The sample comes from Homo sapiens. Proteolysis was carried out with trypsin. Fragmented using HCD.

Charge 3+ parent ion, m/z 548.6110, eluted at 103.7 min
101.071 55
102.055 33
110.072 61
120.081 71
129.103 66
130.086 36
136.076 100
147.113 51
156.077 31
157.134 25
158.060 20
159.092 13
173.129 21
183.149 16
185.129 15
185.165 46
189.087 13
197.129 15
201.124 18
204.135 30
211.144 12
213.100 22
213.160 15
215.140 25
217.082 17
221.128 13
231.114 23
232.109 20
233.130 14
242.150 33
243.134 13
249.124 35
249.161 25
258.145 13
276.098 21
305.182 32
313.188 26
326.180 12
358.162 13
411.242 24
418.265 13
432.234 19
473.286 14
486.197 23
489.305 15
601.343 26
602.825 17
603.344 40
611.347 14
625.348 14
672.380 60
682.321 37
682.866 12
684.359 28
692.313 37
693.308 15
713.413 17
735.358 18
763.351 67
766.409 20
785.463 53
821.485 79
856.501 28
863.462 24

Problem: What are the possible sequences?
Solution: EFYGRGAPYNALTGK
Conf.: secure
Alternative assignments: none found

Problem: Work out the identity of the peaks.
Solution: a1 (102.055); imm F (120.081); y1-H2O (129.103); y1-NH3 (130.086); imm Y (136.076); y1 (147.113); y4-NH3++ (201.124); y2 (204.135); a2 (249.124); y3 (305.182); y4 (418.265); y8++ (432.234); y5 (489.305); y12++ (602.825); y6 (603.344); y13++ (684.359); b6-H2O (692.313); b7-H2O (763.351); y7 (766.409); y8 (863.462)

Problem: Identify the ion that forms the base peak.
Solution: The ion observed at m/z 136.076 is imm Y. It represents the immonium ion of tyrosine.

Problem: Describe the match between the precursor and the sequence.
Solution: Calculated m/z: 548.6107; error: +0.5 ppm.

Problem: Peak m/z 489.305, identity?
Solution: m/z 489.305 is due to y5, that is, the last 5 residues (ALTGK), charge 1+.